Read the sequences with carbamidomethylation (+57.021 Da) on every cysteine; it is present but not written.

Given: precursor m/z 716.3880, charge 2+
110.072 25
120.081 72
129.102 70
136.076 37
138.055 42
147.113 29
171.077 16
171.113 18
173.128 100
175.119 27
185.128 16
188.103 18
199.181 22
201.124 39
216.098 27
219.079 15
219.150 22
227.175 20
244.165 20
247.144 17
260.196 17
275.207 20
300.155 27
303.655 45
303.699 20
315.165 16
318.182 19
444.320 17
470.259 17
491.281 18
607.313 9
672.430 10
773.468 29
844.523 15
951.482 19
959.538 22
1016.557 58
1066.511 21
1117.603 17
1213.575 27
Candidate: SLNTGN(+0.98)ATLDALLK, 0.99
PTMs: deamidation on N6
Formula: C61H106N16O23
Monoisotopic mass: 1430.7617 Da
Precursor error: -0.2 ppm
Share of listed intensity explained: 43%
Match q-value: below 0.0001
From protein: Mid-cell-anchored protein Z (mapZ, A0AAX1JZV0)
Residues: 344-357
Order not fixed by the main ion series: S1-L2, L9-D10, A11-L12
Ion assignments:
110.072 25 n/a
120.081 72 n/a
129.102 70 y_1-H2O
136.076 37 n/a
138.055 42 n/a
147.113 29 y_1
171.077 16 n/a
171.113 18 n/a
173.128 100 a_2
175.119 27 n/a
185.128 16 n/a
188.103 18 n/a
199.181 22 n/a
201.124 39 b_2
216.098 27 n/a
219.079 15 n/a
219.150 22 n/a
227.175 20 n/a
244.165 20 n/a
247.144 17 n/a
260.196 17 y_2
275.207 20 n/a
300.155 27 int(LDA)
303.655 45 n/a
303.699 20 n/a
315.165 16 b_3
318.182 19 n/a
444.320 17 y_4
470.259 17 n/a
491.281 18 n/a
607.313 9 y_12-H2O(2+)
672.430 10 y_6
773.468 29 y_7
844.523 15 y_8
951.482 19 n/a
959.538 22 y_9
1016.557 58 y_10
1066.511 21 n/a
1117.603 17 y_11
1213.575 27 n/a

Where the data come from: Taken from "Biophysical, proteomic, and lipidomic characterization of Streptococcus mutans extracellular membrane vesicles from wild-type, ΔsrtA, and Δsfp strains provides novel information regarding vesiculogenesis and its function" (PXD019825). Sampled organism(s): Streptococcus mutans serotype C. Sample conditions: material: cytoplasmic membrane; medium: Terleckyj defined medium; genotype: wild type. Peptides were produced with trypsin as the protease. Instrument used: Q Exactive HF.